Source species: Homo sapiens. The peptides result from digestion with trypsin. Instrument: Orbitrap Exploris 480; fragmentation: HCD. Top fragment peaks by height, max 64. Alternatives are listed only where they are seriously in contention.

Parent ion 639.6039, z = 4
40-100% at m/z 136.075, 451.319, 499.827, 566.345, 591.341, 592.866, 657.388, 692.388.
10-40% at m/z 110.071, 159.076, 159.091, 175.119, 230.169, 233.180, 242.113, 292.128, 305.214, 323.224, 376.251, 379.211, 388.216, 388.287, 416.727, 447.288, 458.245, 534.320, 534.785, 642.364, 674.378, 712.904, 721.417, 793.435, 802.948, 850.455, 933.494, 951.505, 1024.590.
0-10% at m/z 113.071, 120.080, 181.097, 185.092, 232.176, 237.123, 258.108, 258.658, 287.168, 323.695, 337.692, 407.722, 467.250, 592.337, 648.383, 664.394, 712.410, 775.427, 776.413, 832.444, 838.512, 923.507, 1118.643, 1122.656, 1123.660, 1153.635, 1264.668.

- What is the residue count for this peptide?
  Length: 15 residues.

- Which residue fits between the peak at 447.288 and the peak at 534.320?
  They sit 87.032 apart, and that matches serine (S) (residue mass 87.032).

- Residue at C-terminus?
  K, that is, lysine.

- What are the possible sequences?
  (tmtpro)-AASGTTGTYQEWK(tmtpro)DK(tmtpro)
P(correct): 99%

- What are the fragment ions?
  [(136.075, "immonium Y"), (592.866, "y4++"), (657.388, "y5++"), (499.827, "y3++"), (451.319, "y1+"), (692.388, "b5+"), (591.341, "b4+"), (566.345, "y2+"), (721.417, "y6++"), (305.214, "tag ion"), (447.288, "b2+"), (933.494, "b8-H2O+"), (712.904, "y6-NH3++"), (534.320, "b3+"), (951.505, "b8+"), (376.251, "b1+"), (674.378, "b5-H2O+"), (793.435, "b6+"), (850.455, "b7+"), (159.091, "immonium W"), (802.948, "y7++"), (159.076, "int(AS)"), (292.128, "int(YQ)"), (648.383, "y5-H2O++"), (775.427, "b6-H2O+"), (664.394, "a5+"), (258.108, "int(QE)"), (923.507, "y10-H2O++"), (712.410, "y6-H2O++"), (832.444, "b7-H2O+")]

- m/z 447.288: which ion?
  m/z 447.288 is assigned as b2+, that is, the first 2 residues (AA), charge 1+.

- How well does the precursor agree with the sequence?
  Theoretical m/z = 639.6035, thus error = +0.6 ppm.

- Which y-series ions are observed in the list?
  y1, y2, y3, y4, y5, y6 and y7.

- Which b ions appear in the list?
  b1, b2, b3, b4, b5, b6, b7 and b8.